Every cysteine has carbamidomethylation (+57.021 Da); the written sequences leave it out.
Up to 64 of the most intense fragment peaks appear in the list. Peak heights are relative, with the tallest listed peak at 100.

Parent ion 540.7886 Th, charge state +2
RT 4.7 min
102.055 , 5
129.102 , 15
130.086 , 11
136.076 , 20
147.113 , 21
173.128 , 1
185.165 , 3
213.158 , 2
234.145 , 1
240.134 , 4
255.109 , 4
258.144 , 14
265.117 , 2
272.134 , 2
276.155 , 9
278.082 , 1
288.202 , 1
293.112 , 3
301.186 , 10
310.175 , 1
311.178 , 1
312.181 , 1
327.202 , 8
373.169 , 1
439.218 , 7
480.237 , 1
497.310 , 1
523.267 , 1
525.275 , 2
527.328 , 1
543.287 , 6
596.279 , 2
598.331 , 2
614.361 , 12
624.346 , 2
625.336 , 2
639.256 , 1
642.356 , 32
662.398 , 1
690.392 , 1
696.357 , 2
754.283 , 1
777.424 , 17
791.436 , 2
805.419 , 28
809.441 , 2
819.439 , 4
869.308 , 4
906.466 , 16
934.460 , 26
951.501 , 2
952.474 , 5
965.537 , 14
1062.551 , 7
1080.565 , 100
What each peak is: 147.11 -> y1 +K, 276.16 -> y2 +E, 439.22 -> y3 +Y, 696.36 -> y6 +GTV, 809.44 -> y7 +L, 965.54 -> y8 +R, 272.13 -> b2 +DR, 543.29 -> b5 +LGT, 642.36 -> b6 +V, 805.42 -> b7 +Y, 934.46 -> b8 +E, 129.10 -> y1-18, 130.09 -> y1-17, 258.14 -> y2-18, 791.44 -> y7-18, 255.11 -> b2-17, 525.28 -> b5-18, 624.35 -> b6-18, 614.36 -> a6, 777.42 -> a7, 906.47 -> a8, 1080.57 -> precursor, 265.12 -> internal-YE-28, 293.11 -> internal-YE, 102.06 -> Imm-E, 136.08 -> Imm-Y
Assignment: DRLGTVYEK - 99%
Bonds covered: 7 of 8 | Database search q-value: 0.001 | Measured neutral mass: 1079.563 Da

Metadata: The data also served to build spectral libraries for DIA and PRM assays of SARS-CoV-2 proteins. Peptides were generated by digestion with trypsin. Mass spectrometer: Orbitrap Fusion Lumos.